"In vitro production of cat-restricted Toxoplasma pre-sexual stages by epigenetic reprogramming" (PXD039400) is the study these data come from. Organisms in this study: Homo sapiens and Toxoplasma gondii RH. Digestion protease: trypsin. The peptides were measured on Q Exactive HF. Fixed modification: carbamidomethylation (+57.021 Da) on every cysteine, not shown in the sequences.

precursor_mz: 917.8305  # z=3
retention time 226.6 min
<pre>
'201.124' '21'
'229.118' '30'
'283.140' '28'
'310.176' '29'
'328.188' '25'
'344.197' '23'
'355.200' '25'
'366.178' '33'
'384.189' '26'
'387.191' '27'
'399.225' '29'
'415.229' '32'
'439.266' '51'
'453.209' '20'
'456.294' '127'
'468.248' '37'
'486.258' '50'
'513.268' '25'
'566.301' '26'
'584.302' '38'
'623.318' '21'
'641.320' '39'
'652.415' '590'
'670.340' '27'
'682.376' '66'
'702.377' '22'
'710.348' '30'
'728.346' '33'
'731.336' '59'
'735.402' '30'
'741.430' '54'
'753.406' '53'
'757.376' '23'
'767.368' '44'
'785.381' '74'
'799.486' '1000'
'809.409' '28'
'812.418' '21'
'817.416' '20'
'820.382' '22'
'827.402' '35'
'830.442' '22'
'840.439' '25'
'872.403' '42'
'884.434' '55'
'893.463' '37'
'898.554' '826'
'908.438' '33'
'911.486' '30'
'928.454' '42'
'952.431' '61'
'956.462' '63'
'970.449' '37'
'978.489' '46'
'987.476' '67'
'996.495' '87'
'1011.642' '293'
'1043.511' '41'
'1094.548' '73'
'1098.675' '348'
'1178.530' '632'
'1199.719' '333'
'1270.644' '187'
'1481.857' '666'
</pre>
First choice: EVVASPVASASGAGSPGGATSLVFPVPIAR
Estimated probability: 0.99
Could also be: none found
Modified residues: none; Chemical formula: C122H199N33O39; Calculated mass: 2750.4603 Da; Precursor mass error: +3.4 ppm; Share of listed intensity explained: 71%; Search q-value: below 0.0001; Protein's organism: Toxoplasma gondii; Order not shown by the fragments: E1-V2, P6-V7, A8-S9, S11-S15, P16-A19, P25-V26, P27-R30
Assigned peaks: a2 (201.124), b2 (229.118), int. PGGA (283.140), b3-H2O (310.176), b3 (328.188), int. VFP (344.197), int. VASP (355.200), int. PGGAT (384.189), b4 (399.225), y4-NH3 (439.266), y4 (456.294), b5-H2O (468.248), b5 (486.258), int. PVASAS (513.268), y6 (652.415), b7 (682.376), b8-H2O (735.402), y15++ (741.430), y7 (799.486), b9 (840.439), y8 (898.554), b10 (911.486), y9 (1011.642), y10 (1098.675), y11 (1199.719), b15 (1270.644), y15 (1481.857)